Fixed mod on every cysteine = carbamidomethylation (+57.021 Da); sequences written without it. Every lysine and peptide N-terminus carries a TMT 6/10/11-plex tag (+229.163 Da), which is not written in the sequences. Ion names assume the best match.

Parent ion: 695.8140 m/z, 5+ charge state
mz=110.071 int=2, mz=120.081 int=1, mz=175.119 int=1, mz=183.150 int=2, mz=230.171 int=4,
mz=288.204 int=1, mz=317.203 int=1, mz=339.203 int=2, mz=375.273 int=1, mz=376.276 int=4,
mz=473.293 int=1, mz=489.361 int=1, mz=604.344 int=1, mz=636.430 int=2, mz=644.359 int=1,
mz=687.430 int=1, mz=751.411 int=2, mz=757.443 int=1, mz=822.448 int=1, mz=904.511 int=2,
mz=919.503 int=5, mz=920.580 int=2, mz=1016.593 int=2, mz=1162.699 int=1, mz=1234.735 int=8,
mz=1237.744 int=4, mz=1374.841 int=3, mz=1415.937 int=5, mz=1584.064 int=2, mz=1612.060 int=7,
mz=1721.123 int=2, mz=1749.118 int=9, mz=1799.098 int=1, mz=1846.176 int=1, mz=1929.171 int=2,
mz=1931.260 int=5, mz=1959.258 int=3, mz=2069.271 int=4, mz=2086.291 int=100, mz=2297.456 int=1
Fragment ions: y(1) +R at 175.12; y(5) at 604.34; y(6) +F at 751.41; y(7) +A at 822.45; y(8) +P at 919.50; b(6) at 1415.94; b(8) +PV at 1612.06; b(9) +H at 1749.12; b(10) +P at 1846.18; b(11) +I at 1959.26; b(14) +QPI at 2297.46; a(8) at 1584.06; a(9) at 1721.12; a(11) at 1931.26; int PIQ at 339.20; Imm-H at 110.07; Imm-F at 120.08; cleaved tag at 230.17
Possible identities:
  KKPVFQPVHPIQPIQMPAFTTVQR (confidence 90%)
Formula: C154[13C]12H267N38[15N]3O37S; Monoisotopic mass: 3474.0306 Da; Explained intensity: 27%; Bonds covered: 11 of 23; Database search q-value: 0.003; Species: Homo sapiens; Neutral mass: 3474.034 Da

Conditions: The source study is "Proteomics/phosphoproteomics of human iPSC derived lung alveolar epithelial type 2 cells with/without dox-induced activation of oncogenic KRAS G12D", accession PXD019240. The sample was sourced from Homo sapiens. Cleavage enzyme: trypsin. Run on Q Exactive HF-X. Charge deconvolution was applied to those fragments whose charge was readable.